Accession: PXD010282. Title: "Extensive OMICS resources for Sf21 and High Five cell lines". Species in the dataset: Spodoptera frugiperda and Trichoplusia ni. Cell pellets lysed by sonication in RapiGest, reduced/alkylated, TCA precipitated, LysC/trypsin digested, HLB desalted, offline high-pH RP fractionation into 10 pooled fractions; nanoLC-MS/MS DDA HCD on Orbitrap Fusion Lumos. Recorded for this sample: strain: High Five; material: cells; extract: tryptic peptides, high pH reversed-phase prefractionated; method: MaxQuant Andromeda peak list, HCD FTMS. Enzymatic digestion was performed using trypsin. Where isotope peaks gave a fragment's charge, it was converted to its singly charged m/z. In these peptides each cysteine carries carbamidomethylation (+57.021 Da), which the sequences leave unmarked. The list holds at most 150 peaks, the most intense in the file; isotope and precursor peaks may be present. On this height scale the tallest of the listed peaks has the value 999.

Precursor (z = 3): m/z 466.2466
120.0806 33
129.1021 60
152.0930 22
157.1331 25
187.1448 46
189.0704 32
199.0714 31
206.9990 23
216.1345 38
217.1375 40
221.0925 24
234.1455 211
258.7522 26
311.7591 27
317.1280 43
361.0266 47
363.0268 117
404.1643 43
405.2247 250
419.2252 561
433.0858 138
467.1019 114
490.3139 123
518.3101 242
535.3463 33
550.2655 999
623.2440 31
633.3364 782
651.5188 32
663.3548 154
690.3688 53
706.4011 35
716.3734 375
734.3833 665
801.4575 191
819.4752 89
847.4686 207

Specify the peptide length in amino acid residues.
The peptide is 12 residues long.

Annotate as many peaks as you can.
550.2655,y5
633.3364,b5
734.3833,b6
419.2252,y4
716.3734,b6-H2O
405.2247,b3
518.3101,b4
234.1455,y2
847.4686,b7
663.3548,y6
490.3139,a4
819.4752,a7
129.1021,y1-H2O
317.1280,MGQ internal
216.1345,y2-H2O
120.0806,imm(F)
189.0704,MG internal

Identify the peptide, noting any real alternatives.
RTFLDTLMGQSK (99%)

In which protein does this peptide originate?
RRP15-like protein (LOC113504962, A0A7E5WR96, Trichoplusia ni), residues 246 to 257 (shared; other genes: 1).

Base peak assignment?
Peak m/z 550.2655 -> y5: the last 5 residues (MGQSK), charge 1+.